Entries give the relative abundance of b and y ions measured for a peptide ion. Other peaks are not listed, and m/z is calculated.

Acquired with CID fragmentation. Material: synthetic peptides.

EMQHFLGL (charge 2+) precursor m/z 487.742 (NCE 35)
189.123: 100 (y2); 422.195: 66 (b7^2); 423.221: 56 (y7^2); 786.360: 56 (b6); 843.382: 25 (b7); 393.684: 22 (b6^2); 449.276: 17 (y4); 302.207: 16 (y3); 357.700: 14 (y6^2); 673.276: 12 (b5)
261.090: 11 (b2); 586.335: 11 (y5); 526.208: 8 (b4); 714.393: 8 (y6); 337.142: 5 (b5^2); 389.149: 5 (b3)

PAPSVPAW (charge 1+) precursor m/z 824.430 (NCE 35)
656.340: 100 (y6); 452.250: 76 (b5); 373.187: 51 (y3); 620.340: 30 (b7); 266.150: 20 (b3); 353.182: 6 (b4); 549.303: 6 (b6); 727.377: 6 (y7); 472.255: 5 (y4); 276.134: 2 (y2)

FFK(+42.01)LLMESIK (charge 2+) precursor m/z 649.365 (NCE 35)
833.480: 100 (y7); 465.250: 84 (b3); 1003.586: 71 (y8); 720.396: 62 (y6); 607.312: 46 (y5); 502.296: 36 (y8^2); 578.334: 25 (b4); 576.312: 21 (b9^2); 476.271: 20 (y4); 691.418: 20 (b5)
822.458: 13 (b6); 347.229: 12 (y3); 295.144: 11 (b2); 951.501: 10 (b7); 1151.617: 4 (b9); 260.197: 2 (y2); 346.213: 2 (b5^2); 1038.533: 2 (b8); 1150.654: 2 (y9)